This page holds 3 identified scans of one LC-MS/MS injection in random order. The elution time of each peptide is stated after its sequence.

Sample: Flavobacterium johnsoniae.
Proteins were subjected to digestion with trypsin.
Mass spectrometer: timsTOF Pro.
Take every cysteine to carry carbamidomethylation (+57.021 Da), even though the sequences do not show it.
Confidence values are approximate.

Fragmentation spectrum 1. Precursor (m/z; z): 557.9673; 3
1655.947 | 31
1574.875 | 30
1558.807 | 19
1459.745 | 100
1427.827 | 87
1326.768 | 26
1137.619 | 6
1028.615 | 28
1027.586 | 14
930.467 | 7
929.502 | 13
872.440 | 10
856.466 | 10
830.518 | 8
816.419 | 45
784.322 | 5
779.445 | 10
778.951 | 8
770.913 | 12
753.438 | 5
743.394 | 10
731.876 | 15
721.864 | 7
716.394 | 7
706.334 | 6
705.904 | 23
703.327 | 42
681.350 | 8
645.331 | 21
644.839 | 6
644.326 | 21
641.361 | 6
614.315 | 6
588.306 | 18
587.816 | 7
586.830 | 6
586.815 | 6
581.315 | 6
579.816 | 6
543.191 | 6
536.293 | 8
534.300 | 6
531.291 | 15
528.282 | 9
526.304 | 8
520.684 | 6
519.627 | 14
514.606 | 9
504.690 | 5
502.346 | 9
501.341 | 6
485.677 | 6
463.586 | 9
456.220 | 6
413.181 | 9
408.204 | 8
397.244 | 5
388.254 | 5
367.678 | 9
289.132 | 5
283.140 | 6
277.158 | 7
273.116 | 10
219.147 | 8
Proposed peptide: IVTADDKLIDGQVER, 99%
Peak identities:
531.291 → y4
586.815 → y10 2+
588.306 → y5
644.326 → y11 2+
703.327 → y6
721.864 → y13-NH3 2+
743.394 → b7
770.913 → y14-H2O 2+
816.419 → y7
856.466 → b8
929.502 → y8
1459.745 → y13
1558.807 → y14
RT: 41.7 min

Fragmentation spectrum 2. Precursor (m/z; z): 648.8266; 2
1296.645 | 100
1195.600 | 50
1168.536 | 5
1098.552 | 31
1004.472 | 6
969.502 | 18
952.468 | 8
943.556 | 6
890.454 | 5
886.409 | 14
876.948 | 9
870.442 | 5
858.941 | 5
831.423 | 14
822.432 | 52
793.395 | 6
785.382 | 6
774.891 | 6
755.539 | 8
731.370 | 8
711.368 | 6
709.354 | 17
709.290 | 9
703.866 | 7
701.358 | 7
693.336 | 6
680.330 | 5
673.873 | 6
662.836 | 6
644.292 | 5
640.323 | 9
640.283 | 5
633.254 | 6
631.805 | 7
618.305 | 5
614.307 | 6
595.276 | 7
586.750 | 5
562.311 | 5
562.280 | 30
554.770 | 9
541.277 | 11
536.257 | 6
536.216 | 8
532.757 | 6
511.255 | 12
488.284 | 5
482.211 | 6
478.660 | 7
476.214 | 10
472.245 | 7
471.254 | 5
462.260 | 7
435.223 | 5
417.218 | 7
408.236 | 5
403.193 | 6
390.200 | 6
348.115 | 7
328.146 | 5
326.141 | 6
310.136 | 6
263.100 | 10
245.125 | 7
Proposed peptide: TPEFLFTNAEK, 99%
Peak identities:
310.136 → b3-H2O
328.146 → b3
390.200 → int EFL
562.280 → y5
640.323 → precursor-NH3 2+
709.354 → y6
822.432 → y7
952.468 → y8-NH3
969.502 → y8
1004.472 → b9-NH3
1098.552 → y9
1195.600 → y10
1296.645 → precursor
RT: 60.6 min

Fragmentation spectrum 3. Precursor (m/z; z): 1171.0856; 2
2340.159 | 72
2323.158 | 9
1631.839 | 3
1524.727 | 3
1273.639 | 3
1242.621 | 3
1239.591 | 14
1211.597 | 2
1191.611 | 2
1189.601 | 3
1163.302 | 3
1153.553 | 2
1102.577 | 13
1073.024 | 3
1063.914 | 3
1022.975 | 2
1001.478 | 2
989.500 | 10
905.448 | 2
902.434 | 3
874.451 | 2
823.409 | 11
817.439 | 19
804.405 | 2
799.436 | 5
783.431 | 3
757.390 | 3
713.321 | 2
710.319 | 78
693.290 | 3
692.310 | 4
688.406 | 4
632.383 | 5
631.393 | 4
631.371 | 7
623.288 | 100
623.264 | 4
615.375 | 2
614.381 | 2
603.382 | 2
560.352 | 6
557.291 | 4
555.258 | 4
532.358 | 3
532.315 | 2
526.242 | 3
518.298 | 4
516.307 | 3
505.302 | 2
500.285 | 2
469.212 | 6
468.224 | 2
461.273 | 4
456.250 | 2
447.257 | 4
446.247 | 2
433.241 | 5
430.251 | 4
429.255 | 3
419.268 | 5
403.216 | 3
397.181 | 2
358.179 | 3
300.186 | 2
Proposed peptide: VVTFIAGEGDISTDLLSPGNQAH, 99%
Peak identities:
300.186 → b3
397.181 → int PGNQ
429.255 → b4-H2O
433.241 → int TFIA
447.257 → b4
461.273 → int VTFI
469.212 → y4
526.242 → y5
560.352 → b5
603.382 → a6
623.288 → y6
631.371 → b6
688.406 → b7
692.310 → y7-H2O
693.290 → y7-NH3
710.319 → y7
799.436 → b8-H2O
817.439 → b8
823.409 → y8
874.451 → b9
989.500 → b10
1102.577 → b11
1189.601 → b12
1239.591 → y12
1524.727 → y15
1631.839 → b16
RT: 75.9 min